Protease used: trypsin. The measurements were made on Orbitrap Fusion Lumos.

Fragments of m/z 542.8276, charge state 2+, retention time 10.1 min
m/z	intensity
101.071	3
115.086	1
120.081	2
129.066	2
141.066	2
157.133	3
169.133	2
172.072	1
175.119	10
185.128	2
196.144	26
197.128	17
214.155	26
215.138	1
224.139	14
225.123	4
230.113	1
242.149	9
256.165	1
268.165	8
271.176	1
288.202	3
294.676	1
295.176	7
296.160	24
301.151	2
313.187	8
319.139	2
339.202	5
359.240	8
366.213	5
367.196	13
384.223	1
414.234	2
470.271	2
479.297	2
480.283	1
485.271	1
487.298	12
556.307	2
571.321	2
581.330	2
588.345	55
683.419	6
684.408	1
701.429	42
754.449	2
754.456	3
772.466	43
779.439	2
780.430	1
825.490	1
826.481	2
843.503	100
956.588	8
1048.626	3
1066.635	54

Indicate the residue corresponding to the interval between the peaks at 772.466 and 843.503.
Difference 71.037, in line with alanine (A) (residue mass 71.037).

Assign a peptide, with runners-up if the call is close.
QLAALTQAIR - 0.99

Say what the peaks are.
101.07 = a1, 157.13 = LA-CO internal, 175.12 = y1, 185.13 = LA internal, 197.13 = LT-H2O internal, 214.16 = a2, 215.14 = LT internal, 224.14 = b2-H2O, 225.12 = b2-NH3, 230.11 = TQ internal, 242.15 = b2, 256.17 = LAA internal, 271.18 = y2-NH3, 288.20 = y2, 294.68 = y5^2, 295.18 = b3-H2O, 296.16 = b3-NH3, 301.15 = TQA internal, 313.19 = b3, 359.24 = y3, 366.21 = b4-H2O, 367.20 = b4-NH3, 384.22 = b4, 414.23 = ALTQ internal, 470.27 = y4-NH3, 479.30 = b5-H2O, 480.28 = b5-NH3, 487.30 = y4, 571.32 = y5-NH3, 581.33 = b6-NH3, 588.35 = y5, 683.42 = y6-H2O, 684.41 = y6-NH3, 701.43 = y6, 754.46 = y7-H2O, 772.47 = y7, 779.44 = b8-H2O, 780.43 = b8-NH3, 825.49 = y8-H2O, 826.48 = y8-NH3, 843.50 = y8, 956.59 = y9

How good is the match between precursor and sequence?
Referenced to the computed m/z of 542.8273, the error is +0.6 ppm.

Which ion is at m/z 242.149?
The ion at m/z 242.149 is b2, corresponding to the first 2 residues (QL), charge 1+.

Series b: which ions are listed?
b2, b3 and b4.

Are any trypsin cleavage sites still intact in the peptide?
No.